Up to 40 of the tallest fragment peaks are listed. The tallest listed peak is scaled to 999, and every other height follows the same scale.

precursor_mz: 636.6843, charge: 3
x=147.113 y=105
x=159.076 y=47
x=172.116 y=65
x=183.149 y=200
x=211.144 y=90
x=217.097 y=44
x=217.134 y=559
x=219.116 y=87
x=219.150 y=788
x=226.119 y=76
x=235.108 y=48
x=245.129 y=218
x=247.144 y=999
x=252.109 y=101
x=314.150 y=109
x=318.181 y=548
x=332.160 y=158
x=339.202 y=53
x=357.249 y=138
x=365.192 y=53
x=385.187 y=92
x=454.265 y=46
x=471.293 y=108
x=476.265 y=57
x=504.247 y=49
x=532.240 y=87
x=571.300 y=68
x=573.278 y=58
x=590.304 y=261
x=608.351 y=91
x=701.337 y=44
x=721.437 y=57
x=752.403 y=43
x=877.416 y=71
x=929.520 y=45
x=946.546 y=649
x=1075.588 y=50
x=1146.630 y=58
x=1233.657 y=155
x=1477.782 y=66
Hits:
* VFALPFSAEPQLHNPIK (prob. 0.99)
PTMs: none | Elemental formula: C91H138N22O23 | Share of listed intensity explained: 90% | Bonds covered: 12 of 16 | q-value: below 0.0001 | Protein: Glycosyl transferases group 1 family protein (BG04_3406, A0A0B6AVE4)
Peak labels:
147.11 y(1)
159.08 int SA
183.15 int LP-CO
211.14 int LP
217.10 int FS-H2O
217.13 int PF-CO
219.15 a(2)
226.12 int PQ
235.11 int FS
245.13 int PF
247.14 b(2)
252.11 int HN
314.15 int PFS-H2O
318.18 b(3)
332.16 int PFS
339.20 int PQL
357.25 y(3)
365.19 int LHN
454.27 y(4)-NH3
471.29 y(4)
532.24 int PFSAE
590.30 int PQLHN
608.35 y(5)
721.44 y(6)
929.52 y(8)-NH3
946.55 y(8)
1075.59 y(9)
1146.63 y(10)
1233.66 y(11)
1477.78 y(13)

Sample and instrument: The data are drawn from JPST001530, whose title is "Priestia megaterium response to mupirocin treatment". Organism(s): Priestia megaterium NBRC 15308 = ATCC 14581. The sample: strain: NBRC 15308 (ATCC 14581). Digestion enzyme: trypsin. Which instrument? Q Exactive.